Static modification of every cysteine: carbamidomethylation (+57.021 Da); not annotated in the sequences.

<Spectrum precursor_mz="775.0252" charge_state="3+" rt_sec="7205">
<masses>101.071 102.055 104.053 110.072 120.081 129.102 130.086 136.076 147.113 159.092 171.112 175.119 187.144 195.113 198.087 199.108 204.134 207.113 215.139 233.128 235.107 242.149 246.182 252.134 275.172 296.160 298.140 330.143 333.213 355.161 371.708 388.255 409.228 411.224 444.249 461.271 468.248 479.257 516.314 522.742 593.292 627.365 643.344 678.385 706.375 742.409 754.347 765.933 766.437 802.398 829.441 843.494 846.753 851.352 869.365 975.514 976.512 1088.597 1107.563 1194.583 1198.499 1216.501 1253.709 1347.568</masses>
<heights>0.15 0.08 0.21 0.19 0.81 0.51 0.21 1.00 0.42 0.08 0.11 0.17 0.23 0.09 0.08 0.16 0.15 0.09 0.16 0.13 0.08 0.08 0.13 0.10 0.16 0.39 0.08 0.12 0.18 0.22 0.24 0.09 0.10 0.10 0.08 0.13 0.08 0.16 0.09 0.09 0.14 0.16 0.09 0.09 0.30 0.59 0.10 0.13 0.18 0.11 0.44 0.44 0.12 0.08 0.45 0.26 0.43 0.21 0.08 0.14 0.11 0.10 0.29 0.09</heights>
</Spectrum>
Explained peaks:
Imm-Y: 136.076
Imm-F: 120.081
y7: 742.409
y1-18: 129.102
b7: 869.365
y8: 829.441
y9: 976.512
y1: 147.113
y7(2+): 371.708
int PEQ: 355.161
y1-17: 130.086
Imm-M: 104.053
y3: 275.172
y2: 204.134
Imm-Q: 101.071
y11: 1194.583
b10-18: 1198.499
b6: 754.347
y4: 388.255
y5: 516.314
b11: 1347.568
int FS-28: 207.113
int FS: 235.107
b7-18: 851.352
int QI: 242.149
int PEQI: 468.248
Imm-E: 102.055
Possible sequences:
1. KYEEGFDPYSMFSPEQIAGK | 99%
Elemental formula: C106H151N23O34S; Monoisotopic mass: 2322.0515 Da; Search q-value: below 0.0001; From protein: Harmonin (Ush1c, Q9ES64); Protein positions: 732-751; Observed mass: 2322.054 Da; Stretches of unproven order: K1-F6, P8-Y9, S10-M11, P14-E15

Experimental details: Sample source (organism): Mus musculus. Conditions of this sample: genotype: wild type; material: kidney; extract: integral membrane fraction (carbonate-extracted); time: adult. The protein sample was treated with trypsin for digestion.